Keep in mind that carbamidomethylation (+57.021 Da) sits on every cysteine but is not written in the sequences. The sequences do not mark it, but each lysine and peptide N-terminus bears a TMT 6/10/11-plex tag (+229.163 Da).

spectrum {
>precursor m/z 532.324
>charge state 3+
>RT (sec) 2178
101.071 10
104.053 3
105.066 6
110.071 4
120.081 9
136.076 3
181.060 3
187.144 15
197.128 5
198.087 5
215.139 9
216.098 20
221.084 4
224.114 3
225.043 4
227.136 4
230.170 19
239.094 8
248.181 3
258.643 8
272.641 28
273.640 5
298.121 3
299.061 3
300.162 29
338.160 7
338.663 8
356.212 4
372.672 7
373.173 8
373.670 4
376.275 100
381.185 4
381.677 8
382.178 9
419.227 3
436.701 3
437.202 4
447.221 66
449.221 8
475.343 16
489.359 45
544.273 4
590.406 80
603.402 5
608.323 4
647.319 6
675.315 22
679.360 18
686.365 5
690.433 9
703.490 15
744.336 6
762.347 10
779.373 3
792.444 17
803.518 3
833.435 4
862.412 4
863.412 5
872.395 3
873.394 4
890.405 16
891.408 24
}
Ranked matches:
* YNTAIISQVK (prob. 0.99)
PTMs: only the fixed ones
Monoisotopic mass: 1593.9496 Da
Explained intensity: 26%
Backbone bonds with an ion: 7 of 9
Source protein: Phosphoenolpyruvate synthase (DQK91_06945, A0A6P1ZK04)
Observed mass: 1593.950 Da
Peptide ends: one end was not made by the enzyme
Residues whose order the peaks leave open: Y1-T3
Fragment annotation: {"y1": 376.275, "cleaved tag": 230.170, "b4": 679.360, "b5": 792.444, "y2": 475.343, "immonium Q": 101.071, "y4": 690.433, "y3": 603.402, "b3": 608.323, "immonium Y": 136.076, "y5": 803.518}

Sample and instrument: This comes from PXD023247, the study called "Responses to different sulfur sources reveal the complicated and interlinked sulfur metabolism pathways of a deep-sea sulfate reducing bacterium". Derived from Oceanidesulfovibrio marinus. The digesting enzyme was trypsin. Instrument: Q Exactive Plus; fragmentation: HCD.